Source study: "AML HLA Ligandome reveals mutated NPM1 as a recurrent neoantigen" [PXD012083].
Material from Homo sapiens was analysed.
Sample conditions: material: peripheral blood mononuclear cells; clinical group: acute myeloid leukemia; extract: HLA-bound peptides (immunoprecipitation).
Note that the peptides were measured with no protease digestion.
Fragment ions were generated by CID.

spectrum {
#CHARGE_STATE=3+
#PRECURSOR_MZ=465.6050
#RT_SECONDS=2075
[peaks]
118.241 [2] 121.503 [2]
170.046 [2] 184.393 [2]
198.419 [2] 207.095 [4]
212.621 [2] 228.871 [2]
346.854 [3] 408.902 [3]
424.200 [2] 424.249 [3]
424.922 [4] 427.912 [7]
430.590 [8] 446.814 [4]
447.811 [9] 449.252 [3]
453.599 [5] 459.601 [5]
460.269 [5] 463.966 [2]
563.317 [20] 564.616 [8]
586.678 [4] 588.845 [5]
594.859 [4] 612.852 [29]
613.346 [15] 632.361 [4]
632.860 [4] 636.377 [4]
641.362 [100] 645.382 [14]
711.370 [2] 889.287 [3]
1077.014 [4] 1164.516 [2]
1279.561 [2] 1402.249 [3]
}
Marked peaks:
  641.36 y13^2
  612.85 y12^2
  563.32 y11^2
  645.38 b13^2
  427.91 y13^3
  459.60 prec-H2O^3
  632.86 y13-H2O^2 13C
  594.86 b12^2
  632.36 y13-H2O^2
  636.38 b13-H2O^2
  207.10 y2
  408.90 y12^3
  711.37 y7
Assignment: IGVTKGKGYKGVTS
Confidence in the match: 90%
Molecular formula: C62H107N17O19
Precursor mass error: +0.2 ppm
Matched intensity: 65%
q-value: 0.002
Protein: Large ribosomal subunit protein uL3 (RPL3, P39023)
Residues: 220-233
Order not shown by the fragments: T4-K7, G8-V12